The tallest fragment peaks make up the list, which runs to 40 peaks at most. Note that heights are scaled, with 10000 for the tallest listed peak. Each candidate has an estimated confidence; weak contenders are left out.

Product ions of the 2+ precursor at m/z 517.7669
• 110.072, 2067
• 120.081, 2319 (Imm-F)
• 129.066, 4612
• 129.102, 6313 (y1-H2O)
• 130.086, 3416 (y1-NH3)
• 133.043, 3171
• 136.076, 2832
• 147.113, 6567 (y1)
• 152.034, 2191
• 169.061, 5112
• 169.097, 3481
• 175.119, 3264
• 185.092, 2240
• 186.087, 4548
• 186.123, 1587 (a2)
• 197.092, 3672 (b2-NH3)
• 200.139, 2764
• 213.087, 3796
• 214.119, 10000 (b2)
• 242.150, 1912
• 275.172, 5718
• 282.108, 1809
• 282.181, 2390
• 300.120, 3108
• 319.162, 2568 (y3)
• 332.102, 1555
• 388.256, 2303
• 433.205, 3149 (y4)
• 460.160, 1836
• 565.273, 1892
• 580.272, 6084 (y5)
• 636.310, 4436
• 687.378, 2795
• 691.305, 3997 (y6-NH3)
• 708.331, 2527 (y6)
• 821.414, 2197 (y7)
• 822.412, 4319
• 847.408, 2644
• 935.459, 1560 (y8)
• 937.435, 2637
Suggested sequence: VNIQFNGDK [very high]
Modified residues: none; Theoretical neutral mass: 1033.5193 Da; Precursor error: -0.0 ppm; Share of listed intensity explained: 41%; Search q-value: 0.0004; Source protein: Scavenger receptor class B member 1 (LOC118280286, A0A9R0DJ25); Residues: 175-183; Precursor neutral mass: 1033.519 Da

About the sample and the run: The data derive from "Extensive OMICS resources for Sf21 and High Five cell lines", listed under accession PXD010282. The study covers Spodoptera frugiperda and Trichoplusia ni. Experimental condition: strain: Sf21; material: cells; extract: tryptic peptides, high pH reversed-phase prefractionated; method: MaxQuant Andromeda peak list, HCD FTMS. The protease used was trypsin. Processing: isotope clusters collapsed and converted to charge 1; other peaks left as measured.